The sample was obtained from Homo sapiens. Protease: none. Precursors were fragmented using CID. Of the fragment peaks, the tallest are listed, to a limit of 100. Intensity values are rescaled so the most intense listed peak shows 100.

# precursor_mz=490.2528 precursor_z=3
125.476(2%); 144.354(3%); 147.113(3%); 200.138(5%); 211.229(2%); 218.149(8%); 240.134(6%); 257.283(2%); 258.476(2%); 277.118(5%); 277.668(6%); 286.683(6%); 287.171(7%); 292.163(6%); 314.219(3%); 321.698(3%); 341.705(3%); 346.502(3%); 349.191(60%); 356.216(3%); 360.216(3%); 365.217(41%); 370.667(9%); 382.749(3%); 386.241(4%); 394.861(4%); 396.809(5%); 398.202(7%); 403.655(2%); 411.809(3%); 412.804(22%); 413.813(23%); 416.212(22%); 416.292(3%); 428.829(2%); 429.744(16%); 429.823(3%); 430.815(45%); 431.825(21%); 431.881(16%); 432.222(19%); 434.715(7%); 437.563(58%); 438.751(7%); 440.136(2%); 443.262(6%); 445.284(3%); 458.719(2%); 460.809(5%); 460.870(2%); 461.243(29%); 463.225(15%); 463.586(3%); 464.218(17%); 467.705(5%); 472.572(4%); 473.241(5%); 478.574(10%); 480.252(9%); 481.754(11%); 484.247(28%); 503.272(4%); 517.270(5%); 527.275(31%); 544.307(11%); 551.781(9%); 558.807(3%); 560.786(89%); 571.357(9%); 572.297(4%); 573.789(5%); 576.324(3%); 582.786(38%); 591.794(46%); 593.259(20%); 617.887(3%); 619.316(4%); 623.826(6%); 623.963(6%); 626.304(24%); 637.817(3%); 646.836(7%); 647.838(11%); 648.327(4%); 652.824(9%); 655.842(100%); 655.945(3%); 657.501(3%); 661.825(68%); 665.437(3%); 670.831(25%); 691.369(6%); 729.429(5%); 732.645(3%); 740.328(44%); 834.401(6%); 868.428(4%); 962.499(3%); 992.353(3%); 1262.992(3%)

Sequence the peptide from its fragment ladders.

At charge 3+, a precursor m/z of 490.2528 gives a neutral mass of 1467.737 Da.

y ladder, starting at 19.018 for water plus a proton, read from the C-terminus:
y1 147.113: +128.095 = K
y2 218.149: +71.036 = A
y3 349.191: +131.042 = M
y4 464.218: +115.027 = D
y5 593.259: +129.041 = E
y6 740.328: +147.069 = F
y7 868.428: +128.100 = K
Step from the final y ion to the whole peptide (MH+): 600.32 = an unassigned stretch

b series from the N-terminal end, starting value H+ (1.007):
b(n) 287.171: +286.164 = an unassigned stretch
b(n) 416.212: +129.041 = E
b(n) 544.307: +128.095 = K
b(n) 729.429: +185.122 = maybe G + K; order not shown

Between the cleavages of b 544.307 and y 868.428, by the precursor mass: 57.02 = G

Result: [gap 286.164]EKGKFEDMAK, incomplete where a mass is shown.

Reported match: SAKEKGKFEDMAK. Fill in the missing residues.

SAK accounts for the 286.164 gap (calc. 286.164).
Its calculated mass is 1467.739 Da, and the precursor gives 1467.737.

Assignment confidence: 99%
Annotation: 147.11: y1, 200.14: y2-H2O, 218.15: y2, 277.12: int FE, 287.17: b3, 292.16: b6-H2O++, 314.22: int KGK, 349.19: y3, 365.22: b7++, 370.67: y6++, 386.24: int KEK, 398.20: b4-H2O, 416.21: b4, 429.74: b8-H2O++, 434.72: y7++, 437.56: y11+++, 438.75: b8++, 443.26: int KEKG, 461.24: y12+++, 463.23: y8++, 464.22: y4, 484.25: p-H2O+++, 503.27: b9++, 527.28: y9++, 544.31: b5, 551.78: b10-H2O++, 560.79: b10++, 582.79: y10-H2O++, 591.79: y10++, 593.26: y5, 626.30: b11++, 646.84: y11-H2O++, 652.82: b12-H2O++, 655.84: y11++, 661.83: b12++, 729.43: b7, 740.33: y6, 868.43: y7